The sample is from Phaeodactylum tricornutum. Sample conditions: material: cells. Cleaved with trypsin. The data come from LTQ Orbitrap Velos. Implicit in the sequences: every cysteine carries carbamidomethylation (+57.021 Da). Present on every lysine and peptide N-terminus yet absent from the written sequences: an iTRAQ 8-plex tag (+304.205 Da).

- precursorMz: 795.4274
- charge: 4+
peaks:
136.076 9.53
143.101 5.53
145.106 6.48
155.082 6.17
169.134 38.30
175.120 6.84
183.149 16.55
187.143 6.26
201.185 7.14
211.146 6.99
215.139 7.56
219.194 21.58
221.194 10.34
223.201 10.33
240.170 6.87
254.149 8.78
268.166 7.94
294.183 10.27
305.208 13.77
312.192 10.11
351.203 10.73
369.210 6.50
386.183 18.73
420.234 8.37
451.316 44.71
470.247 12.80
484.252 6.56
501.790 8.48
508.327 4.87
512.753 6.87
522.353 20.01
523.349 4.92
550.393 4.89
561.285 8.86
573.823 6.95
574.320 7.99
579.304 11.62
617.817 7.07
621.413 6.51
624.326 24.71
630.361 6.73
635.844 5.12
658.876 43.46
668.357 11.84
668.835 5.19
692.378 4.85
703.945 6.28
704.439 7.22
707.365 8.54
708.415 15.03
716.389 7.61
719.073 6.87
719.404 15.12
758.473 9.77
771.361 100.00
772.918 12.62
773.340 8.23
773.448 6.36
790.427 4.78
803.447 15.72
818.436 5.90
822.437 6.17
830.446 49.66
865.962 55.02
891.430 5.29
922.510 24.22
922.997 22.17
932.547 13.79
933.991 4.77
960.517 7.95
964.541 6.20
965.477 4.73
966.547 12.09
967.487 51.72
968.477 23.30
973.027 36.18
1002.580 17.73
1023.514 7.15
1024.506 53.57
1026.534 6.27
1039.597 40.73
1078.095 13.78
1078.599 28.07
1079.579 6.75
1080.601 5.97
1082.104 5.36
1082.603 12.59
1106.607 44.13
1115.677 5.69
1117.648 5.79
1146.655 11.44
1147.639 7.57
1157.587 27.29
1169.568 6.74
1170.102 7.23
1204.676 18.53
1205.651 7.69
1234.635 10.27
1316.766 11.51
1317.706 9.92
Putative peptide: N(+0.98)FGM(+15.99)PVGPITLADEVGIDVSSHVAK
Confidence: almost certain
PTMs: deamidation on N1 and oxidation on M4
Molecular formula: C127[13C]14H228N34[15N]2O44S
Calculated monoisotopic mass: 3177.6841 Da
Precursor mass error: -1.1 ppm
Cleavages seen: 19 of 24
Fragment matches: internal-GP 155.08, internal-IT-CO 187.14, internal-IT 215.14, internal-PVG 254.15, internal-GPI 268.17, internal-PIT-H2O 294.18, internal-PIT 312.19, internal-PVGP 351.20, internal-GPIT 369.21, b1 420.23, y1 451.32, y2 522.35, y8(2+) 573.82, y8(2+) M+1 574.32, y3 621.41, b3 624.33, y9(2+) 630.36, y10(2+) 658.88, b4-CH4SO 707.37, y11(2+) 708.42, y18(3+) 719.07, y18(3+) M+1 719.40, y4 758.47, b4 771.36, y12(2+) 772.92, y21(3+) 803.45, y13(2+) 830.45, y14(2+) 865.96, y15(2+) 922.51, y6 932.55, b6 967.49, y16(2+) 973.03, b7 1024.51, y18(2+) 1078.10, y18(2+) M+1 1078.60, y19(2+) 1106.61, y8 1146.66, y20-NH3(2+) 1147.64, y21(2+) 1204.68, b9 1234.64, y10 1316.77